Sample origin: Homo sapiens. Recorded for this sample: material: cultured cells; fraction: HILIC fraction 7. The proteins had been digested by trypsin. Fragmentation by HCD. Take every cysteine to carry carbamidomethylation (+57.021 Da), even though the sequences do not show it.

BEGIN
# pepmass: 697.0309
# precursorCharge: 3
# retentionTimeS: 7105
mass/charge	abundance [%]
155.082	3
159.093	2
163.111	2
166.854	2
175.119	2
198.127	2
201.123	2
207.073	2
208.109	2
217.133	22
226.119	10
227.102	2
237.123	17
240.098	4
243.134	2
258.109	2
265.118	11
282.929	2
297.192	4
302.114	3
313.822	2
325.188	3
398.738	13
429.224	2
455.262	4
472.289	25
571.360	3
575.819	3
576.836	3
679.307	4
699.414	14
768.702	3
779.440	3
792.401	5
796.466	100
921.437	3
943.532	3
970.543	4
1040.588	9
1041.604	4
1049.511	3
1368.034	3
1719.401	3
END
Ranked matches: {"TYLDWLEQPFPGAVPSLR": 0.99}
Formula: C99H145N23O27
Calculated mass: 2088.0680 Da
Precursor error: +1.4 ppm
Cleavages seen: 11 of 17
Protein: Membrane-bound acylglycerophosphatidylinositol O-acyltransferase MBOAT7 (MBOAT7, Q96N66)
Precursor neutral mass: 2088.071 Da
Order not shown by the fragments: T1-Y2, L3-W5, G12-A13, P15-L17
Marked peaks:
* 175.119 = y1 +R
* 472.289 = y4 +PSL
* 571.360 = y5 +V
* 699.414 = y7 +GA
* 796.466 = y8 +P
* 398.738 = y8^2
* 943.532 = y9 +F
* 1040.588 = y10 +P
* 265.118 = b2 +TY
* 679.307 = b5 +LDW
* 792.401 = b6 +L
* 921.437 = b7 +E
* 455.262 = y4-17
* 779.440 = y8-17
* 575.819 = y11-18^2
* 237.123 = a2
* 155.082 = internal PG
* 201.123 = internal SL
* 226.119 = internal QP
* 240.098 = internal EQ-18
* 243.134 = internal LE
* 258.109 = internal EQ
* 302.114 = internal DW
* 325.188 = internal PGAV
* 159.093 = W immonium